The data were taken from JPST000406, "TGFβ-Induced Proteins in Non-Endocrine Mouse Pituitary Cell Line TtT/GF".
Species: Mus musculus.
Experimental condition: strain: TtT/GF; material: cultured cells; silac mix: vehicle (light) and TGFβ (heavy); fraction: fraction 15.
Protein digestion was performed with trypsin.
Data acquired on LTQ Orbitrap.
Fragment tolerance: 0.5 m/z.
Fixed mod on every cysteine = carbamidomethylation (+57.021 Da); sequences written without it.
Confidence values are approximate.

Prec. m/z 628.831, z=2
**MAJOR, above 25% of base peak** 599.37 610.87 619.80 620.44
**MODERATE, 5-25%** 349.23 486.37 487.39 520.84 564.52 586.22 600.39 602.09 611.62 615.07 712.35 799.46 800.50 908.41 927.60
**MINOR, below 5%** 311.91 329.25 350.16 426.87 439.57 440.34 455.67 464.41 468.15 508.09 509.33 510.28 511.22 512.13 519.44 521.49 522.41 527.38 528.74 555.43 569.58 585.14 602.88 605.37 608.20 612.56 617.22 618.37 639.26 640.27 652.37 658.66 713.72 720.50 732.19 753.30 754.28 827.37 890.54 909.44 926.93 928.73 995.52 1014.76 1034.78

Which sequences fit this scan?
ESLQSLLHSSR, secure

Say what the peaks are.
349.23 = y3+ | 350.16 = y3+ isotope | 440.34 = b4-H2O+ | 486.37 = y4+ | 487.39 = y4+ isotope | 520.84 = y9++ | 527.38 = b5-H2O+ | 564.52 = y10++ | 599.37 = y5+ | 600.39 = y5+ isotope | 619.80 = parent-H2O++ | 640.27 = b6-H2O+ | 712.35 = y6+ | 799.46 = y7+ | 800.50 = y7+ isotope | 890.54 = b8-H2O+ | 908.41 = b8+ | 927.60 = y8+ | 928.73 = y8+ isotope | 995.52 = b9+

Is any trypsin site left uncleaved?
Missed cleavages: none.